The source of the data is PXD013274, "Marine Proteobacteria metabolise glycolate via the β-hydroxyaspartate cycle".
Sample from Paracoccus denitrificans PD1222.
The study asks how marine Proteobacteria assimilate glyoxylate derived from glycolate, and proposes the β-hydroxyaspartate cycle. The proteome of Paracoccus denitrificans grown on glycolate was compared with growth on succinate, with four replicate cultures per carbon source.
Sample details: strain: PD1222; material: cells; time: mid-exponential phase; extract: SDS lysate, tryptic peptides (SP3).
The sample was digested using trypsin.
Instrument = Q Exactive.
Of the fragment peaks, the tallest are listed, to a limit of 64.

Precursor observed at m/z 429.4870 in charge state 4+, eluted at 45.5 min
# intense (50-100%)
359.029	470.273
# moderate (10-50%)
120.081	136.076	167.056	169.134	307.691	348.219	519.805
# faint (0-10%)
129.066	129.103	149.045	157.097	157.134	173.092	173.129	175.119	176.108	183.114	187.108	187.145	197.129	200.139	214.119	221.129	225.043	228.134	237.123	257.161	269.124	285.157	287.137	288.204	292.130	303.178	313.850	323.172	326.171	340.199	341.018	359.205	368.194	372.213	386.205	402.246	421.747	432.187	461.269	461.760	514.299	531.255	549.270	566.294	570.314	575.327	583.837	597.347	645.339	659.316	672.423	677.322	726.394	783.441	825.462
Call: VGGATYQVPVEVRPSR - very high, 99%
Modified residues: none; Backbone bonds with an ion: 12 of 15; From protein: Small ribosomal subunit protein uS7 (rpsG, A1B022); Location: 80-95
Explained peaks: 129.066 [GA internal], 129.103 [a2], 136.076 [immonium Y], 157.097 [b2], 169.134 [VP-CO internal], 173.092 [AT internal], 175.119 [y1], 197.129 [VP internal], 200.139 [QV-CO internal], 214.119 [b3], 228.134 [QV internal], 257.161 [a4], 285.157 [b4], 287.137 [GGAT internal], 292.130 [YQ internal], 307.691 [y5^2], 313.850 [y8^3], 326.171 [PVE internal], 359.205 [y3], 368.194 [b5-H2O], 372.213 [y6^2], 386.205 [b5], 421.747 [y7^2], 461.269 [y8-H2O^2], 461.760 [y8-NH3^2], 470.273 [y8^2], 519.805 [y9^2], 531.255 [b6-H2O], 549.270 [b6], 575.327 [y10-NH3^2], 583.837 [y10^2], 597.347 [y5-NH3], 659.316 [b7-H2O], 677.322 [b7], 726.394 [y6-NH3], 825.462 [y7-NH3]